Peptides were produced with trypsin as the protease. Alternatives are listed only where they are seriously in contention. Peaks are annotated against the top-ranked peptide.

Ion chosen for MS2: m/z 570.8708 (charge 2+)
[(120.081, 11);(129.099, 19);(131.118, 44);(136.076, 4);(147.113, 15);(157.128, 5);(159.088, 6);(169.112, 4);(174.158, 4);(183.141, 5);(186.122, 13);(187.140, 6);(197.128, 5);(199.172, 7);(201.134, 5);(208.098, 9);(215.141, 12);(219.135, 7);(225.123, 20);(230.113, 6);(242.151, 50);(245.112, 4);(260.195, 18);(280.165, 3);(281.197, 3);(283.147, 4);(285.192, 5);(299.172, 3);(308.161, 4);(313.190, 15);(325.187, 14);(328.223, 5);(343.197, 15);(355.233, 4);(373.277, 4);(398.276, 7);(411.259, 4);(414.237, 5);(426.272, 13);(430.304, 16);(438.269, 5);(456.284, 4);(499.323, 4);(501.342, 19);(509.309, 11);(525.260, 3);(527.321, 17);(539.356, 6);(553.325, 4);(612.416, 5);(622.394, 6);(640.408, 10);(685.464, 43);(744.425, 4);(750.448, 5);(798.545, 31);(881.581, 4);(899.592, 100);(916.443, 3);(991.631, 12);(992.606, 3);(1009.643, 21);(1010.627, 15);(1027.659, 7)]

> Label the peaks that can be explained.
y1 +K 147.11; y2 +I 260.20; y3 +I 373.28; y4 +G 430.30; y5 +A 501.34; y7 +IA 685.46; y8 +L 798.55; y9 +T 899.59; y10 +Q 1027.66; b2 +IQ 242.15; b3 +T 343.20; b4 +L 456.28; b6 +IA 640.41; y9-H2O 881.58; y10-H2O 1009.64; y10-NH3 1010.63; b2-NH3 225.12; b3-H2O 325.19; b4-H2O 438.27; b6-H2O 622.39; b8-H2O 750.45; internal TL-H2O 197.13; internal TL 215.14; internal QT 230.11; internal IAAG 313.19; internal TLI 328.22; internal AGII 355.23

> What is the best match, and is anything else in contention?
IQTLIAAGIIK [almost certain, 98%]

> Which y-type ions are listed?
y1, y2, y3, y4, y5, y7, y8, y9 and y10.

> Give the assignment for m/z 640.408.
m/z 640.408: b6, the first 6 residues (IQTLIA), charge 1+.